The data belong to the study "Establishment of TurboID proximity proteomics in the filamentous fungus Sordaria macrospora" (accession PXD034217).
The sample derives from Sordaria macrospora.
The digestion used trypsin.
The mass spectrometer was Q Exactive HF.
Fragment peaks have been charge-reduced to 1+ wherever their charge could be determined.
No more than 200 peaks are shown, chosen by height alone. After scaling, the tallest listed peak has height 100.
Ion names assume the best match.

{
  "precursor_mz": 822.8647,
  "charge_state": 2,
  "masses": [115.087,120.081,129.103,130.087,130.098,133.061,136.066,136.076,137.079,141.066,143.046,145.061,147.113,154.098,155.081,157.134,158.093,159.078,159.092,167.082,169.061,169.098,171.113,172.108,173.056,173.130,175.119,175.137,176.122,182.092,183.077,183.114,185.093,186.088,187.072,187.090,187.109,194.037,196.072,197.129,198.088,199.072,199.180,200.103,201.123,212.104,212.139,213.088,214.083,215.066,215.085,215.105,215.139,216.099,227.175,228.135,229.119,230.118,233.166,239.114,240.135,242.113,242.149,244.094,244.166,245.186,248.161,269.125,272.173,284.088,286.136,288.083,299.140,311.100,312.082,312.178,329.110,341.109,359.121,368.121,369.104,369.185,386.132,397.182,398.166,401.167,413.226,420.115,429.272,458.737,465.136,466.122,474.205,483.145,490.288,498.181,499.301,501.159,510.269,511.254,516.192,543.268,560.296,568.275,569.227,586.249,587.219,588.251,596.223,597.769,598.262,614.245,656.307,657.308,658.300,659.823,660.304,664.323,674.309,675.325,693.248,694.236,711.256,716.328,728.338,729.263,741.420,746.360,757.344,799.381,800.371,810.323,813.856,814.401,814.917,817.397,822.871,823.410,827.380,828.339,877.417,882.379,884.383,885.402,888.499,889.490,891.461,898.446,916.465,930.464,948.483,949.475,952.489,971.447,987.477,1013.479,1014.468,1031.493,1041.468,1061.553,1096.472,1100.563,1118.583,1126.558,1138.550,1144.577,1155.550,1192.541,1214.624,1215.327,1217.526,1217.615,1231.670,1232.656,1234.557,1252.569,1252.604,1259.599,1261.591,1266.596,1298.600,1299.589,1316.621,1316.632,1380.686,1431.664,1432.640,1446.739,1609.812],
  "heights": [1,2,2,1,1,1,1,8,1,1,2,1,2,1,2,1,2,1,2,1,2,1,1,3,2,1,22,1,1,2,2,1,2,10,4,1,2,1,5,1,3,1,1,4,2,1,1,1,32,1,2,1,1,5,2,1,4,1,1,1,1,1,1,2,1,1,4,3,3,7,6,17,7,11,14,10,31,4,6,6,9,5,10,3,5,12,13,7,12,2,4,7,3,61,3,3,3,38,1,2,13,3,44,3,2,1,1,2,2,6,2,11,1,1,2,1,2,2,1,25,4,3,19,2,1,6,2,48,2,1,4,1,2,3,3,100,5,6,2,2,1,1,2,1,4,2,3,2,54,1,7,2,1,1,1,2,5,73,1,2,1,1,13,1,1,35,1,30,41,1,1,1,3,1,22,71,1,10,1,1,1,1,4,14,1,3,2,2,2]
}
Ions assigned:
y7: 817.397
y9: 1031.493
b5-H2O: 483.145
y8: 916.465
y6: 746.360
y4: 560.296
b5: 501.159
y10: 1144.577
b2: 214.083
b3: 329.110
y5: 675.325
y1: 175.119
b7-H2O: 711.256
int DGD: 288.083
b3-NH3: 312.082
y3: 413.226
int DGDL: 401.167
b6: 614.245
b3-H2O: 311.100
y2: 312.178
b4: 386.132
a2: 186.088
y11: 1259.599
b4-NH3: 369.104
b4-H2O: 368.121
b7: 729.263
int ADGD: 359.121
precursor 2+: 822.871
b2-H2O: 196.072
y9-NH3: 1014.468
int DL: 229.119
y7-NH3: 800.371
y12: 1316.621
int AD: 187.072
y4-NH3: 543.268
y13: 1431.664
b8: 828.339
y8 2+: 458.737
int ADG: 244.094
int DL-CO: 201.123
int DG: 173.056
F immonium: 120.081
y1-NH3: 158.093
y13 2+: 716.328
y9-H2O: 1013.479
y5-NH3: 658.300
b2 isotope: 215.085
precursor-H2O 2+: 813.856
int DV-CO: 187.109
b1: 143.046
y7-H2O: 799.381
y10-H2O: 1126.558
b8-H2O: 810.323
y5-H2O: 657.308
int VAA: 242.149
int VA: 171.113
a6: 586.249
int DV: 215.105
a2 isotope: 187.090
y1 isotope: 176.122
int AD-CO: 159.078
int TH: 239.114
int DG-CO: 145.061
Peptide matches:
* [Formyl]-NADGDLDVAADFTHR, probability 80%
* something else, probability 20%